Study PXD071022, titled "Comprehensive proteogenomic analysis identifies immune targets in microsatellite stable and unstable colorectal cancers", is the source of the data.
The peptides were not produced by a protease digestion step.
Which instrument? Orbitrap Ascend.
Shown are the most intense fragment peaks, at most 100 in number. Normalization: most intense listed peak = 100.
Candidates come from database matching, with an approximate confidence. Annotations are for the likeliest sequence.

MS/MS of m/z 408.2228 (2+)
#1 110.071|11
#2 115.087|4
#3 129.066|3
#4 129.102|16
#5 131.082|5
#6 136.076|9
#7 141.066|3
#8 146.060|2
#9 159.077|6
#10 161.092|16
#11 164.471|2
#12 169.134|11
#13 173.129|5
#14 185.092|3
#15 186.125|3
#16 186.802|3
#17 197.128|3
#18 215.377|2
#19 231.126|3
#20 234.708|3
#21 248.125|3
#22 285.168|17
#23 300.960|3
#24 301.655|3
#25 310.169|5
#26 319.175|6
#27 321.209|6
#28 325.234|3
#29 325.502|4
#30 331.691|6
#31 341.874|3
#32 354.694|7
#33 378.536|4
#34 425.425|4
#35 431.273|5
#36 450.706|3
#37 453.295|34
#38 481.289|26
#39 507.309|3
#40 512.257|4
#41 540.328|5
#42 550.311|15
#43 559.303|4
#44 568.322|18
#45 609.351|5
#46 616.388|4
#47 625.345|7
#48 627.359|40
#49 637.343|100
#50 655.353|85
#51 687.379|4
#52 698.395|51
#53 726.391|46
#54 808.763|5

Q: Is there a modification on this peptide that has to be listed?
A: No, none to report.

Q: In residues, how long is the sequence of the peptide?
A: 9 residues long.

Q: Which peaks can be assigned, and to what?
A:
129.07: b2
131.08: internal-SA-CO
141.07: internal-SA-H2O
159.08: internal-SA
161.09: y2
169.13: internal-PV-CO
197.13: internal-PV
248.13: y3
285.17: b3
319.18: b7-H2O 2+
354.69: b8-H2O 2+
453.30: a5
481.29: b5
540.33: a6
550.31: b6-H2O
568.32: b6
627.36: a7
637.34: b7-H2O
655.35: b7
687.38: y7
698.40: a8
726.39: b8

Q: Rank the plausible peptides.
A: GARPVSSAA
Match confidence: secure, 99%

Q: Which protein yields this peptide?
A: Keratin, type I cytoskeletal 18 (KRT18, P05783), residues 25 to 33.

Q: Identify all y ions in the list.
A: y2, y3 and y7.

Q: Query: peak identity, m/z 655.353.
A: m/z 655.353, ion b7, the first 7 residues (GARPVSS), charge 1+.

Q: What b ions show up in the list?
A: b2, b3, b5, b6, b7 and b8.